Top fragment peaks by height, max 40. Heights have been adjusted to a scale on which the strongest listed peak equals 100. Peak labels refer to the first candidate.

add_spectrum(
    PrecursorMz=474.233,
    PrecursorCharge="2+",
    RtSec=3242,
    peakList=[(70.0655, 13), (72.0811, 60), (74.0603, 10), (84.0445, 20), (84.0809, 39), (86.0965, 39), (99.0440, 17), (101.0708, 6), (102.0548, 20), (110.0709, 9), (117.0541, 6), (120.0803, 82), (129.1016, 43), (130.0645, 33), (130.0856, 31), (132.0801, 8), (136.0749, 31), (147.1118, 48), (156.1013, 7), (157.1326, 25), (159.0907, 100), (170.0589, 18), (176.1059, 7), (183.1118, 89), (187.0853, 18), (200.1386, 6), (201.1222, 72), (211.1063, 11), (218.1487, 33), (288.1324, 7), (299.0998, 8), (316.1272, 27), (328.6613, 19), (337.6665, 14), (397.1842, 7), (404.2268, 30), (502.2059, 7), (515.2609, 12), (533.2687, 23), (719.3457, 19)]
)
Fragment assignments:
| m/z | ion |
|---|---|
| 147.11 | y1 +K |
| 218.15 | y2 +A |
| 404.23 | y3 +W |
| 533.27 | y4 +E |
| 719.35 | y5 +W |
| 129.10 | y1-18 |
| 130.09 | y1-17 |
| 200.14 | y2-18 |
| 515.26 | y4-18 |
| 211.11 | b2-18 |
| 397.18 | b3-18 |
| 102.05 | a1 |
| 201.12 | a2 |
| 288.13 | internal WE-28 |
| 316.13 | internal WE |
| 502.21 | internal WEW |
| 72.08 | Imm-V |
| 84.04 | Imm-E-18 |
| 84.08 | Imm-K-17 |
| 159.09 | Imm-W |
First choice: EVWEWAK - 99%
Chemical formula: C46H62N10O12
Cleavages seen: 5 of 6
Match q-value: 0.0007
Source protein: Uncharacterized protein (NITMOv2_1737, A0A0K2GC16)
Protein positions: 20-26
Protein's organism: Nitrospira moscoviensis
Order not fixed by the main ion series: E1-V2

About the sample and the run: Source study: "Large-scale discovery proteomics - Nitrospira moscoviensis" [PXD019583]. Sample: Nitrospira moscoviensis. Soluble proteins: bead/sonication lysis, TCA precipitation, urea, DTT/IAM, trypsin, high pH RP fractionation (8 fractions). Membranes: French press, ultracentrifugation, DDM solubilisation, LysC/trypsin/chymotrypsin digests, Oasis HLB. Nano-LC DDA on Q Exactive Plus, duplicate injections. The sample: run type: fraction series; strain: M-1; genome: NZ_CP011801.1; material: cells; medium: NOB mineral salts medium with nitrite; setting: membrane bioreactor, steady state; extract: soluble protein fraction, high pH reversed-phase fractionated; fraction: high pH fraction 4. The protease used was trypsin.